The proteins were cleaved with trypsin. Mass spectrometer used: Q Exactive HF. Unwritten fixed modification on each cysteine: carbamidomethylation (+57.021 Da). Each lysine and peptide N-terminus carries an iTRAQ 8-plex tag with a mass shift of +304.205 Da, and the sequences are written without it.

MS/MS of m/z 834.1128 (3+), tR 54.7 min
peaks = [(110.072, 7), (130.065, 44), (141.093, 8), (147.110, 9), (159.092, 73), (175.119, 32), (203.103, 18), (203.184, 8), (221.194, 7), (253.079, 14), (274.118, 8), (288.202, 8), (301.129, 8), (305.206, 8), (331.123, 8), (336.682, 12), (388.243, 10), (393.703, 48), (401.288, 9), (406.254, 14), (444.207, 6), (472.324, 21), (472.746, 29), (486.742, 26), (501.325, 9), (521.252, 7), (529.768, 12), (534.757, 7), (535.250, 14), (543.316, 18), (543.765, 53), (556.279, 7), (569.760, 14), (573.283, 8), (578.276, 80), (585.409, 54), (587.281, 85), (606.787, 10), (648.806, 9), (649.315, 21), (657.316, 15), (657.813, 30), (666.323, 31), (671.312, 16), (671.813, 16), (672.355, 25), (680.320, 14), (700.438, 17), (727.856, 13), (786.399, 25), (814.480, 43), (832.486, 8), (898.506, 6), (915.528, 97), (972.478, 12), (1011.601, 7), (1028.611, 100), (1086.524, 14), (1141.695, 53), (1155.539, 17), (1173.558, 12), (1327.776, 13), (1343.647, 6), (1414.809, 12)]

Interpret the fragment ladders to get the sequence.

The precursor m/z of 834.1128 at charge 3+ translates to a neutral mass of 2499.317 Da.

We read the y series from the C-terminus, starting from water plus a proton (19.018):
y1 175.119: +156.101 = R
y2 288.202: +113.083 = L/I
y3 401.288: +113.086 = L/I
y4 472.324: +71.036 = A
y5 585.409: +113.085 = L/I
y6 700.438: +115.029 = D
y7 814.480: +114.042 = N
y8 915.528: +101.048 = T
y9 1028.611: +113.083 = L/I
y10 1141.695: +113.084 = L/I
y11 1327.776: +186.081 = W
y12 1414.809: +87.033 = S
Whole peptide (MH+) minus the last y ion: 1085.51 = an unresolved gap

b ions: N-terminus first, starting mass one proton (1.007):
b1 406.254: +405.247 = T with the terminal +304.21
b2 543.316: +137.062 = H
b3 672.355: +129.039 = E
b4 786.399: +114.044 = N
b5 972.478: +186.079 = W
b6 1086.524: +114.046 = N
b7 1173.558: +87.034 = S

So the match is THENWNSWLLTNDIALIR, and its mass works out to 2499.318 Da. Note that the steps do not separate L from I.

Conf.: very strong
Annotated peaks: 1028.611 (y9), 915.528 (y8), 587.281 (b7++), 578.276 (b7-H2O++), 159.092 (imm(W)), 585.409 (y5), 1141.695 (y10), 543.765 (b6++), 393.703 (b4++), 814.480 (y7), 175.119 (y1), 486.742 (b5++), 786.399 (b4), 672.355 (b3), 472.324 (y4), 543.316 (b2), 700.438 (y6), 1155.539 (b7-H2O), 671.813 (b8-NH3++), 671.312 (b8-H2O++), 535.250 (b6-NH3++), 406.254 (b1), 680.320 (b8++), 1086.524 (b6), 1327.776 (y11), 727.856 (b9-H2O++), 972.478 (b5), 1414.809 (y12), 336.682 (b3++), 1173.558 (b7), 401.288 (y3), 274.118 (int SW), 301.129 (int NW), 331.123 (int TND), 288.202 (y2), 1011.601 (y9-NH3), 110.072 (imm(H)), 534.757 (b6-H2O++), 898.506 (y8-NH3), 444.207 (int LTND)